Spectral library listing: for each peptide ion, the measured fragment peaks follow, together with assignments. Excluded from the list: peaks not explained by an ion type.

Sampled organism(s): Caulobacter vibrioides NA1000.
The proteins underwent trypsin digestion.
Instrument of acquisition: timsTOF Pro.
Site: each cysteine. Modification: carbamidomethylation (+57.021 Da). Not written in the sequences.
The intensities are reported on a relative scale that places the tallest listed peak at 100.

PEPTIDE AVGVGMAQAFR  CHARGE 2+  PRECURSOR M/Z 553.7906
MZ=228.132, ab=3.9, assignment=b3
MZ=384.225, ab=3.6, assignment=b5
MZ=504.255, ab=2.9, assignment=y4-NH3
MZ=521.281, ab=11.3, assignment=y4
MZ=544.788, ab=2.6, assignment=precursor-H2O++
MZ=592.317, ab=30.5, assignment=y5
MZ=723.360, ab=14.2, assignment=y6
MZ=780.381, ab=100.0, assignment=y7
MZ=879.450, ab=8.2, assignment=y8
MZ=936.469, ab=56.3, assignment=y9
ID confidence: firm, 99%